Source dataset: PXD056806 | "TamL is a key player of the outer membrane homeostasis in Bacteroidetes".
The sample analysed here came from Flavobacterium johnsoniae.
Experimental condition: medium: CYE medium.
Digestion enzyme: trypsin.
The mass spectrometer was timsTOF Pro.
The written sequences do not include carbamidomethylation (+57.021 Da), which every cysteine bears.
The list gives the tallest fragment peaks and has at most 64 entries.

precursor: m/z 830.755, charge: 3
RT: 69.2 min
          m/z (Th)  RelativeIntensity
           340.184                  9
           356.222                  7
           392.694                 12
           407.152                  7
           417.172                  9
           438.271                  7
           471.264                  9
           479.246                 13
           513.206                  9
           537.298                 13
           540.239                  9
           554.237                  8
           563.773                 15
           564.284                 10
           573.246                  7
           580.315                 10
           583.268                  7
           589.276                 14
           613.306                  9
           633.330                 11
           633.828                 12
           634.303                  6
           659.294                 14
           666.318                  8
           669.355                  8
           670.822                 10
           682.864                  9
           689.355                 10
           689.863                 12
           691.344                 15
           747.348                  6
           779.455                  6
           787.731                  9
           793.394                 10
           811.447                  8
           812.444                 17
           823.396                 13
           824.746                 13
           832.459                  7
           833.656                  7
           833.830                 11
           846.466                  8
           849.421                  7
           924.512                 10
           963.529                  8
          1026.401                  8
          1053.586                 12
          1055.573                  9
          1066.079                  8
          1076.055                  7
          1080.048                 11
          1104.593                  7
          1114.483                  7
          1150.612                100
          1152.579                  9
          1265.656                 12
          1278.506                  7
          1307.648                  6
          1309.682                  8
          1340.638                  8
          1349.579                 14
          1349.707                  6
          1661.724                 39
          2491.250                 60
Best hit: QVDPNKTLDDVDPELLEMYKK
Match probability: 0.90
Calculated monoisotopic mass: 2489.2360 Da
Matched intensity: 31%
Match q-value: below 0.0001
Stretches of unproven order: Q1-D10, P13-E14, L16-M18, Y19-K21
Fragment assignments: 356.222 -> int(ELL); 438.271 -> y3; 563.773 -> b10^2; 613.306 -> b11^2; 633.330 -> y10^2; 633.828 -> y10^2 iso1; 669.355 -> int(PNKTLD); 670.822 -> b12^2; 682.864 -> y11^2; 811.447 -> y6; 824.746 -> precursor-18^3; 924.512 -> y7; 1150.612 -> y9; 1265.656 -> y10; 1340.638 -> b12